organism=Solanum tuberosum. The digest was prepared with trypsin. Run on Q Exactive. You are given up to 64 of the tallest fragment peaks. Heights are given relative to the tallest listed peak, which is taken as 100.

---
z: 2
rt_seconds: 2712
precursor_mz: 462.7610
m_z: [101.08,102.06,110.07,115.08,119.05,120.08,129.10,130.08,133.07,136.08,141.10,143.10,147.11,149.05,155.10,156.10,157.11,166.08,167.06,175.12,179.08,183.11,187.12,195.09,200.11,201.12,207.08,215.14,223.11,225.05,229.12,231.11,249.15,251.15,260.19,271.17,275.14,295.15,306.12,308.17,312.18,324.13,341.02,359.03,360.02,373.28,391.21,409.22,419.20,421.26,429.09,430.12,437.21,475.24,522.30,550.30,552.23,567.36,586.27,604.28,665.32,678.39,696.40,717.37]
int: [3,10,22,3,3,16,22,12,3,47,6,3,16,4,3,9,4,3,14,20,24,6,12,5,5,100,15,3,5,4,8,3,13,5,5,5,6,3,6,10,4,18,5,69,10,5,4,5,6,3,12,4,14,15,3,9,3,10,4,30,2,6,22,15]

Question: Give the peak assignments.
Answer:
- 147.11: y1
- 260.19: y2
- 373.28: y3
- 567.36: y5
- 696.40: y6
- 229.12: b2
- 552.23: b5
- 665.32: b6
- 129.10: y1-18
- 678.39: y6-18
- 201.12: a2
- 306.12: EGH-18 internal
- 308.17: GHL internal
- 324.13: EGH internal
- 437.21: IEGH internal
- 102.06: imm E
- 110.07: imm H

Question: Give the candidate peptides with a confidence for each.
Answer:
* DIEGHLLK	95%

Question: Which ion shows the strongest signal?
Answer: m/z 201.12, ion a2, the first 2 residues (DI), charge 1+, minus CO.

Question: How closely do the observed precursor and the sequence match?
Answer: That is an error of -0.2 ppm, since the calculated m/z is 462.7611.

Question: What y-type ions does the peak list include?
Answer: y1, y2, y3, y5 and y6.